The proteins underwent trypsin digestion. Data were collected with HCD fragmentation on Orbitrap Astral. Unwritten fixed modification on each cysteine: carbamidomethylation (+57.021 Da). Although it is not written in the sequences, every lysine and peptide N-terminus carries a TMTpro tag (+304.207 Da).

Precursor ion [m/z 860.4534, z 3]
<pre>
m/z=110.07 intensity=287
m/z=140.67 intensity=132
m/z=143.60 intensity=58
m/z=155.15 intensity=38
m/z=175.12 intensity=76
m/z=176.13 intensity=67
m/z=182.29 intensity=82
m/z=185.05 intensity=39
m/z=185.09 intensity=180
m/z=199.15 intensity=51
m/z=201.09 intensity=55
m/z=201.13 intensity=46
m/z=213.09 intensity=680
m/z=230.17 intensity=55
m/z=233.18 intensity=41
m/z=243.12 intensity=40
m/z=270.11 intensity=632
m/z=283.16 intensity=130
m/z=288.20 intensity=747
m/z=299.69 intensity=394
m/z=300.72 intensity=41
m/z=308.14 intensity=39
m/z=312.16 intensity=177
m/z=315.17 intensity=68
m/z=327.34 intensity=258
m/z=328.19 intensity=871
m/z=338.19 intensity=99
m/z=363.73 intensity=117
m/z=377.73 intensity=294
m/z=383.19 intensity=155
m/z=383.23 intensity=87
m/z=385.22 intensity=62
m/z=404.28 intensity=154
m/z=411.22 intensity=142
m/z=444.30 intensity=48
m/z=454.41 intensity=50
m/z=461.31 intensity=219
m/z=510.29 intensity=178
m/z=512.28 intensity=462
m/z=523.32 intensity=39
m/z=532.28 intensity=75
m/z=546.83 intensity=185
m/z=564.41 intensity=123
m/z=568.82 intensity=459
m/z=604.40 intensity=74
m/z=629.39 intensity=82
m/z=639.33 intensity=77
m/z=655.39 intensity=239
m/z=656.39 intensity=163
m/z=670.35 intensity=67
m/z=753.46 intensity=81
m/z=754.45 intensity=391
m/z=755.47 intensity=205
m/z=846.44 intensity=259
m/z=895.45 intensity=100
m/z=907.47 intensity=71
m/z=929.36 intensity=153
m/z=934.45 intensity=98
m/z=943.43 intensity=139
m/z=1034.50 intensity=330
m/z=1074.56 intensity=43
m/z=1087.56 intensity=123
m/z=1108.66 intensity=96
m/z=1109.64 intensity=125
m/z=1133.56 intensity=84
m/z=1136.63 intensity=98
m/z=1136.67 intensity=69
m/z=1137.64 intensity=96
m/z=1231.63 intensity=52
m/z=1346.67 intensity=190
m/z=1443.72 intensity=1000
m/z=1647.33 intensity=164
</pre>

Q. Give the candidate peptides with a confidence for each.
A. VGHGVPDGIPDVVVEMAEADLR (0.99)

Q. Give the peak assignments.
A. imm. H 110.07; y1 175.12; int PD-CO 185.09; int VV 199.15; int AE 201.09; int PD 213.09; int PDG 270.11; y2 288.20; b3^2 299.69; int VPD 312.16; b4^2 328.19; b5^2 377.73; int PDGI 383.19; y3-H2O 385.22; b1 404.28; int PDVV 411.22; b2 461.31; int PDVVV 510.29; b8^2 512.28; b9^2 568.82; int PDVVVE 639.33; b4 655.39; b5 754.45; y8 934.45; b9 1136.63; y11 1231.63; y12 1346.67; y13 1443.72

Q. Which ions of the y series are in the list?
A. y1, y2, y8, y11, y12 and y13.

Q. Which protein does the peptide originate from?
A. Stomatin-like protein 1 (STOML1, Q9UBI4), residues 339 to 360.

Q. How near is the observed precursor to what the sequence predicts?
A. Referenced to the computed m/z of 860.4535, the error is -0.1 ppm.

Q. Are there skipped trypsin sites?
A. Zero missed sites.